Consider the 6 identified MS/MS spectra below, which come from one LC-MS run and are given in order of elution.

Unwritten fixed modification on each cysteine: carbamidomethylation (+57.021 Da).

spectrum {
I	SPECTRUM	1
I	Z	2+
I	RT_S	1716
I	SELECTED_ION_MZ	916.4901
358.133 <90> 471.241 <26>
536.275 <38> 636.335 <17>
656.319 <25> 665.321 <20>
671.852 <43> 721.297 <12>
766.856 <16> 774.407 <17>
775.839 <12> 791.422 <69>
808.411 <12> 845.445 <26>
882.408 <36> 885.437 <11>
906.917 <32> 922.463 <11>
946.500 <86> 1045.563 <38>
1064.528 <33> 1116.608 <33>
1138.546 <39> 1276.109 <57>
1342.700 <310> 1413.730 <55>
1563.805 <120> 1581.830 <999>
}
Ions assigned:
- y_8, 774.407
- y_9, 845.445
- y_10, 946.500
- y_11, 1045.563
- y_12, 1116.608
- y_14, 1342.700
- y_14++, 671.852
- y_15, 1413.730
- y_17, 1581.830
- y_17++, 791.422
- y_17-H2O, 1563.805
Top candidate: HIPAAPEAVTANAALSNGK
ID confidence: probable, 90%
Monoisotopic mass: 1830.9588 Da | Bond coverage: 8 of 18 | Order not shown by the fragments: H1-I2, P3-A4, P6-E7, N12-K19

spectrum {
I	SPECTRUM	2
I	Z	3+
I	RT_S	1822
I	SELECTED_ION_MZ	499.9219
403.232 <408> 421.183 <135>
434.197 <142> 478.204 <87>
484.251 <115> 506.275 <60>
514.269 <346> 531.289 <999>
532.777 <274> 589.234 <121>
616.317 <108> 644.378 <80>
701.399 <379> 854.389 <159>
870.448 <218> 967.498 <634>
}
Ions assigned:
- y_7, 870.448
- y_8, 967.498
- y_8++, 484.251
- y_9++, 532.777
- b_4, 434.197
Top candidate: (pyro)-QQPPPPTHEQVTR
ID confidence: probable, 90%
Monoisotopic mass: 1496.7372 Da | Bond coverage: 3 of 12 | Order not shown by the fragments: Q1-P4, T7-R13

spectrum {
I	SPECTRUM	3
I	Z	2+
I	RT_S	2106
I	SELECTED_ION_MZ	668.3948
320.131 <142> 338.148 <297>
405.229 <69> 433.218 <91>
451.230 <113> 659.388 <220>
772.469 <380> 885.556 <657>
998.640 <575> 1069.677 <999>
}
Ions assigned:
- y_6, 659.388
- y_7, 772.469
- y_8, 885.556
- y_9, 998.640
- y_10, 1069.677
- b_3, 338.148
- b_4, 451.230
- b_4-H2O, 433.218
Top candidate: EHAILLNLGSLR
ID confidence: probable, 90%
Monoisotopic mass: 1334.7670 Da | Bond coverage: 5 of 11 | Order not shown by the fragments: E1-H2, N7-R12

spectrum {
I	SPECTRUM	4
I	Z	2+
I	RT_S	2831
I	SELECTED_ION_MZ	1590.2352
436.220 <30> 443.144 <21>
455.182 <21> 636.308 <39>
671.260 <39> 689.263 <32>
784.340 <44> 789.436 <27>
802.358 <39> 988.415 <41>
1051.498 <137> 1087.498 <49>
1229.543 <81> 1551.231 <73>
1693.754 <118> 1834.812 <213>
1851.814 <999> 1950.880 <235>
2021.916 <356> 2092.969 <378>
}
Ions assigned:
- y_4, 436.220
- y_6, 636.308
- y_10, 1051.498
- y_16, 1693.754
- y_18, 1851.814
- y_19, 1950.880
- y_20, 2021.916
- y_21, 2092.969
- b_6, 689.263
- b_7, 802.358
- b_9, 988.415
- b_10, 1087.498
- b_12, 1229.543
- y_18-NH3, 1834.812
- b_4-H2O, 455.182
- b_6-H2O, 671.260
- b_7-H2O, 784.340
Top candidate: EVEDSELADVAAVSAGNNDEIGNMIAEAMSK
ID confidence: probable, 90%
Monoisotopic mass: 3178.4282 Da | Bond coverage: 11 of 30 | Order not shown by the fragments: E1-E6, A8-D9, S14-A15, G16-I21, G22-I25, A26-E27, A28-K31

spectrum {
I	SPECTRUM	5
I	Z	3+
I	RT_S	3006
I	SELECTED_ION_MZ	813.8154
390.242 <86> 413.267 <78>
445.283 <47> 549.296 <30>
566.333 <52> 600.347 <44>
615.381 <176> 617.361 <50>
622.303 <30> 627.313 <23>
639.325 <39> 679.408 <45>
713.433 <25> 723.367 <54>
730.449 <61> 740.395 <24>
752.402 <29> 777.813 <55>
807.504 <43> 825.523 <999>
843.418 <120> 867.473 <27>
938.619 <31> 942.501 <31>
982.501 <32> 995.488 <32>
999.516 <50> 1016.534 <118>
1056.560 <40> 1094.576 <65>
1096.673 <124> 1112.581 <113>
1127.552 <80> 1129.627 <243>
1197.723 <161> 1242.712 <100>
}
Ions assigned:
- y_4, 445.283
- y_6, 615.381
- y_8, 825.523
- y_8++, 413.267
- y_9, 938.619
- y_11, 1096.673
- y_12, 1197.723
- b_3, 390.242
- b_5, 617.361
- b_6, 730.449
- b_9, 1016.534
- b_10, 1129.627
- b_11, 1242.712
- b_5-NH3, 600.347
- b_6-NH3, 713.433
- b_9-NH3, 999.516
- b_10-NH3, 1112.581
- internal PLGLAN, 566.333
Top candidate: LYLLNLGDNLLTGTIPLGLANLK
ID confidence: confident, 99%
Monoisotopic mass: 2438.4148 Da | Bond coverage: 11 of 22 | Order not shown by the fragments: L1-L3, L4-N5, G7-N9, G13-T14, P16-L17, G18-L19, A20-K23

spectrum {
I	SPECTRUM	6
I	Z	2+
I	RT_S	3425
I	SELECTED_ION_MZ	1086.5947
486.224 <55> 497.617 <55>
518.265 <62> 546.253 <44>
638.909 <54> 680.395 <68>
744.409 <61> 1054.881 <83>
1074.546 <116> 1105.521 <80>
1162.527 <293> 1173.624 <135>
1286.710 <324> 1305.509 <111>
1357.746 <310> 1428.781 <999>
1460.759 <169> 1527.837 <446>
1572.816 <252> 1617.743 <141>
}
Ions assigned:
- y_11, 1074.546
- y_12, 1173.624
- y_13, 1286.710
- y_14, 1357.746
- y_15, 1428.781
- y_16, 1527.837
- b_7-CH4SO, 680.395
Top candidate: VGLDM(ox)LVAALVNDTIGTLAGGR
ID confidence: probable, 90%
Monoisotopic mass: 2171.1620 Da | Bond coverage: 6 of 21 | Order not shown by the fragments: V1-L6, N12-R22

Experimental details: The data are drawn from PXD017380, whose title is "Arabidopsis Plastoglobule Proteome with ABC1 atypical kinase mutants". Origin (species): Arabidopsis thaliana. Sample details: strain: Col-0; time: 2.5 weeks growth; medium: soil, 16 hour photoperiod. Digest: trypsin. Spectra from Q Exactive.